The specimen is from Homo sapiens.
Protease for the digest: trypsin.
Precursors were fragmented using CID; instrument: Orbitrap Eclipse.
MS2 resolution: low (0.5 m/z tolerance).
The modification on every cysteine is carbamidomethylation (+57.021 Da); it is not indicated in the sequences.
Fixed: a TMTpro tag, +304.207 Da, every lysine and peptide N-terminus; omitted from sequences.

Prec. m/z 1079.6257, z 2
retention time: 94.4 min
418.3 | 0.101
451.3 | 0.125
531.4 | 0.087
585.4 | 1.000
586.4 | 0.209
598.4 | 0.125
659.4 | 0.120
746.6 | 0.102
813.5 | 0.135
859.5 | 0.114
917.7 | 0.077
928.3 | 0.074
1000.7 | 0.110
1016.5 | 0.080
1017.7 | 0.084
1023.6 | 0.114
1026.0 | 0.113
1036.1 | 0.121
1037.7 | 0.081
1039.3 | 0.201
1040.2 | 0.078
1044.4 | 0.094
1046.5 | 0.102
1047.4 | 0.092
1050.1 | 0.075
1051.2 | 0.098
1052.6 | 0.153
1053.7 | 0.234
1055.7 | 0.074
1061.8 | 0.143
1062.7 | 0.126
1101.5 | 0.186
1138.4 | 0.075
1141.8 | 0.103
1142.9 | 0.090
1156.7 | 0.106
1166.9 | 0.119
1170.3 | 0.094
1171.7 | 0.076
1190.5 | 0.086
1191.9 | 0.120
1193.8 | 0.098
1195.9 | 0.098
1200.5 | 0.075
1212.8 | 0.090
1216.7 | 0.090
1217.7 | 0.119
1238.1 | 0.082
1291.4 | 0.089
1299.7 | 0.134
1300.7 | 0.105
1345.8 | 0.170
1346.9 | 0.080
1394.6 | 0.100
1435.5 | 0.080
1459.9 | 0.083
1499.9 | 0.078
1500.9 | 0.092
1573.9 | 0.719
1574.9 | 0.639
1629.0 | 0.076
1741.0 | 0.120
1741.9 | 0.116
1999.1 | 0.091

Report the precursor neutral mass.
With 1.00728 as the proton mass, (m/z − 1.00728) × 2 = 2157.237 Da.

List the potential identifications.
ILQSLSAAQELDPLTVR - 99%

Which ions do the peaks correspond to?
y5 585.4; b12 1573.9; b12 M+1 1574.9; y5 M+1 586.4; b10 1345.8; y9-H2O 1052.6; y7 813.5; y12 1299.7; b3 659.4; y16 1741.0; y16 M+1 1741.9; b5 859.5; b7-NH3 1000.7; y12 M+1 1300.7; b4 746.6; b1 418.3; b9 1216.7; b2 531.4; b7 1017.7; b10 M+1 1346.9; y14 1499.9

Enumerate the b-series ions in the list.
b1, b2, b3, b4, b5, b7, b9, b10 and b12.